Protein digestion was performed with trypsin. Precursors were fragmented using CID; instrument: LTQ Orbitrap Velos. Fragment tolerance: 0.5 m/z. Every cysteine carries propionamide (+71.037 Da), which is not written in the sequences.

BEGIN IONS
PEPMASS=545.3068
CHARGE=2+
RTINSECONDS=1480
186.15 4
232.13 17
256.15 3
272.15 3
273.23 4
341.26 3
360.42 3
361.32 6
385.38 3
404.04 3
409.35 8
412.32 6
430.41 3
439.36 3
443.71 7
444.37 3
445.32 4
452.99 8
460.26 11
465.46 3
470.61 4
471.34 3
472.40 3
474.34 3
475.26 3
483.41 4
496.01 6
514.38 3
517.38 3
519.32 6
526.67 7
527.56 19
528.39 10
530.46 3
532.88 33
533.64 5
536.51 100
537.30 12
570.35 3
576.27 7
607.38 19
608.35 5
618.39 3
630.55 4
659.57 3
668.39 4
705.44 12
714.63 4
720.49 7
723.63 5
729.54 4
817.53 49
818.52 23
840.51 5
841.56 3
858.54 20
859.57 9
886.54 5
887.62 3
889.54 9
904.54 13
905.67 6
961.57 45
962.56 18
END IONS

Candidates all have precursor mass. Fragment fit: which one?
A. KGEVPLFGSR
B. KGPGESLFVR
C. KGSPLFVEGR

C, which is KGSPLFVEGR. Number of matched b and y ions: 5 for A, 5 for B and 17 for C.

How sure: 0.99
Fragment ions: 186.15: b2, 232.13: y2, 256.15: b3-17, 273.23: b3, 361.32: y3, 452.99: y8^2, 460.26: y4, 483.41: b5, 536.51: precursor-18^2, 607.38: y5, 608.35: y5 M+1, 630.55: b6, 720.49: y6, 729.54: b7, 817.53: y7, 818.52: y7 M+1, 840.51: b8-18, 858.54: b8, 859.57: b8 M+1, 886.54: y8-18, 887.62: y8-18 M+1, 904.54: y8, 905.67: y8 M+1, 961.57: y9, 962.56: y9 M+1